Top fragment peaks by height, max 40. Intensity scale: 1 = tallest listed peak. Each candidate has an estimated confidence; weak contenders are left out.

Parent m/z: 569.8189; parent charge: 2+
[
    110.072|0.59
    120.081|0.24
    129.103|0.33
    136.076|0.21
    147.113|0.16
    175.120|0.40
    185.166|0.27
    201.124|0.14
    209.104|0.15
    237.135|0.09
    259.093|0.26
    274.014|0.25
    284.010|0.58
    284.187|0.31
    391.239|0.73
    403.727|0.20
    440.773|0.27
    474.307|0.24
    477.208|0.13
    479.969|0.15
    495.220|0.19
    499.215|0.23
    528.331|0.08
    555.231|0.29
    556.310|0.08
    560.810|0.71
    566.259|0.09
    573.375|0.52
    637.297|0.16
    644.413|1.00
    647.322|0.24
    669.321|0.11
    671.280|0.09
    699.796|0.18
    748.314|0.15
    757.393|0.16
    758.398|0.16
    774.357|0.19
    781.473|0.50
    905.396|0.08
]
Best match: EEVHAVVTVR 99%
Calculated mass: 1137.6142 Da
Matched intensity: 57%
Bonds covered: 6 of 9
Protein's organism: Homo sapiens
Order not shown by the fragments: V7-V9
Ion assignments:
175.120	y1
474.307	y4
573.375	y5
644.413	y6
781.473	y7
391.239	y7(2+)
440.773	y8(2+)
259.093	b2
495.220	b4
566.259	b5
477.208	b4-H2O
647.322	b6-H2O
560.810	precursor-H2O(2+)
201.124	internal VT
209.104	internal HA
237.135	internal VH
110.072	imm(H)

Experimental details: Origin (species): Homo sapiens. Ions fragmented via HCD.